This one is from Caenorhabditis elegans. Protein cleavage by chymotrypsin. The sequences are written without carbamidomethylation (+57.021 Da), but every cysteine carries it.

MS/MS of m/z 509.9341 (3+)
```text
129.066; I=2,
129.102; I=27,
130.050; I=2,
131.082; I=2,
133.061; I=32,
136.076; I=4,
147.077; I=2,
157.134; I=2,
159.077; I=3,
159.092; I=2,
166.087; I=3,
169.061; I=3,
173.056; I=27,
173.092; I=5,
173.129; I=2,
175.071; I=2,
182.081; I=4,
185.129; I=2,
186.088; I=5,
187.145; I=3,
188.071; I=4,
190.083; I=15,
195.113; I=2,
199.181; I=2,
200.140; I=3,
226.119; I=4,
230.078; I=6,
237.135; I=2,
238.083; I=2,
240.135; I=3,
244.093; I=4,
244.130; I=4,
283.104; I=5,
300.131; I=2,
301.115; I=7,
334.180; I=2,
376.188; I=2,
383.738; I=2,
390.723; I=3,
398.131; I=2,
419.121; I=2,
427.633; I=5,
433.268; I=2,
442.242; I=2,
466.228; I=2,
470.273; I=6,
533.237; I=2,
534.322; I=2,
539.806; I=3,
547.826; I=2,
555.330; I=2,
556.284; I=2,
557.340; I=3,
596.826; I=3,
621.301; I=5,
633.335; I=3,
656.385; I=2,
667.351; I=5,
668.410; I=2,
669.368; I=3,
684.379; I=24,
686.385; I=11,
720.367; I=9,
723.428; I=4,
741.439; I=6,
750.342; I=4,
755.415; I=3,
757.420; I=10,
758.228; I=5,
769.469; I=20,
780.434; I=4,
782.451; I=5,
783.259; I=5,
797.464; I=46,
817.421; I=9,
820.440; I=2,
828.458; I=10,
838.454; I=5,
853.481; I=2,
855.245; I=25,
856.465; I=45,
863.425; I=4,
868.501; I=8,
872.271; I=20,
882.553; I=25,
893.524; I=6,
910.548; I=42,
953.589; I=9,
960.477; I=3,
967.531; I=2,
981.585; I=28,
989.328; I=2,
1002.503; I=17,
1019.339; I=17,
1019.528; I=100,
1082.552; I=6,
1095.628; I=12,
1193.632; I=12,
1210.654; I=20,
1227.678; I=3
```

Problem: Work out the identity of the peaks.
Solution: 133.061 [y1] | 173.056 [y2-17] | 190.083 [y2] | 226.119 [b2-17] | 300.131 [y3-18] | 301.115 [y3-17] | 334.180 [b6-17^2+] | 390.723 [b7-17^2+] | 442.242 [internal-GRVE] | 539.806 [b10-17^2+] | 596.826 [b11-18^2+] | 656.385 [a6] | 667.351 [b6-17] | 684.379 [b6] | 769.469 [a7] | 780.434 [b7-17] | 797.464 [b7] | 882.553 [a8] | 893.524 [b8-17] | 910.548 [b8] | 953.589 [a9] | 981.585 [b9] | 1095.628 [b10] | 1193.632 [b11-17] | 1210.654 [b11]

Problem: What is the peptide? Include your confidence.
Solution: KNGRVEIIANDQGN, 99%